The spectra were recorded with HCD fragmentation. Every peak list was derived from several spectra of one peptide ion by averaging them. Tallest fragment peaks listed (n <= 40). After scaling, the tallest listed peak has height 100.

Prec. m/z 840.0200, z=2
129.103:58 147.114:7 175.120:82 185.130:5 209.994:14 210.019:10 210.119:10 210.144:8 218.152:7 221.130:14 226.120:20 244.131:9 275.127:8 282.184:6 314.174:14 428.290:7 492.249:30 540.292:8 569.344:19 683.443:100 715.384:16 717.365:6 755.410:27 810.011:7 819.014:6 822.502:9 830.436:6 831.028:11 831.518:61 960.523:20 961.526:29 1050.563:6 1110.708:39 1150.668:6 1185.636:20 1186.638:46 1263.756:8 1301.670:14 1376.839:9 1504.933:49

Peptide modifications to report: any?
Modifications to report: none.

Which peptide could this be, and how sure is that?
IAEVRPQVSGIILKR
Estimated confidence: 0.99

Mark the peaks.
* 175.120 = y(1)
* 185.130 = b(2)
* 226.120 = int. PQ
* 244.131 = int. VSG
* 314.174 = b(3)
* 569.344 = b(5)
* 683.443 = y(12)++
* 831.028 = p-H2O++
* 831.518 = p-NH3++
* 1110.708 = y(10)
* 1150.668 = b(11)
* 1263.756 = b(12)
* 1376.839 = b(13)
* 1504.933 = b(14)